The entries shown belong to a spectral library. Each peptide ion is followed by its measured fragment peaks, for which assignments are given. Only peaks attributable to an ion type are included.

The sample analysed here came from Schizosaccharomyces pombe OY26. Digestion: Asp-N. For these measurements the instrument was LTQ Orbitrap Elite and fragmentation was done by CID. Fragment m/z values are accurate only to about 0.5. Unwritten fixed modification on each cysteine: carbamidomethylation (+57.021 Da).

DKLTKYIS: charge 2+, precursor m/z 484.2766
219.0 13 y2
226.1 35 b2-H2O
244.1 14 b2
339.2 15 b3-H2O
357.2 22 b3
426.6 100 y7++
458.3 37 b4
510.2 17 y4
568.4 17 b5-H2O
611.3 59 y5
724.4 54 y6
749.4 15 b6
ID confidence: 99%

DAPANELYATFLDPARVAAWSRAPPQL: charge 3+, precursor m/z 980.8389
454.2 19 y4
455.4 8 y4 iso1
525.4 10 y5
919.0 100 y25+++
945.6 4 b9
948.3 22 y17++
954.5 7 y8
998.6 7 y18++
1034.3 38 y19++
1046.4 6 b10
1172.1 15 y21++
1208.6 6 b22++
1243.9 24 b23++
1293.8 12 y23++
1377.7 5 y25++
ID confidence: 99%

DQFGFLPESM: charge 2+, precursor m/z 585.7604
226.9 7 b2-NH3
237.1 4 y2
244.2 4 b2
445.1 14 y4-H2O
448.0 5 b4
463.2 100 y4
464.2 4 y4 iso1
558.2 19 y5-H2O
595.2 55 b5
596.3 5 b5 iso1
708.3 75 b6
709.5 10 b6 iso1
934.6 5 b8
ID confidence: 99%

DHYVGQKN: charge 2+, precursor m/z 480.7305
225.0 11 a2
235.0 20 b2-H2O
253.0 98 b2
389.1 8 y3
398.0 35 b3-H2O
414.7 42 b7++
416.1 92 b3
417.0 19 b3 iso1
423.5 100 y7++
446.1 58 y4
447.3 11 y4 iso1
497.2 13 b4-H2O
515.1 40 b4
516.1 9 b4 iso1
528.2 13 y5-NH3
545.2 64 y5
546.3 20 y5 iso1
572.2 14 b5
682.2 18 b6-H2O
691.2 14 y6-NH3
700.2 53 b6
701.3 22 b6 iso1
708.3 83 y6
709.3 24 y6 iso1
828.3 19 b7
829.3 9 b7 iso1
ID confidence: 99%

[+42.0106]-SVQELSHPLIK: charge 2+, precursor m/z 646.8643
211.1 18 b2-H2O
260.2 9 y2
340.2 6 b3-NH3
357.1 22 b3
358.3 8 b3 iso1
373.2 8 y3
468.1 10 b4-H2O
470.3 100 y4
471.3 28 y4 iso1
486.1 48 b4
487.1 11 b4 iso1
532.9 12 y9++
582.5 33 y10++
589.3 13 y5-H2O
599.3 16 b5
607.4 30 y5
686.3 7 b6
694.3 100 y6
695.4 36 y6 iso1
805.3 39 b7-H2O
806.5 15 b7-H2O iso1
807.4 63 y7
808.4 30 y7 iso1
823.4 15 b7
918.5 13 y8-H2O
936.5 57 y8
937.5 29 y8 iso1
1033.4 10 b9
1034.6 7 b9 iso1
1064.5 12 y9
1065.5 6 y9 iso1
1146.6 28 b10
1147.6 16 b10 iso1
ID confidence: 99%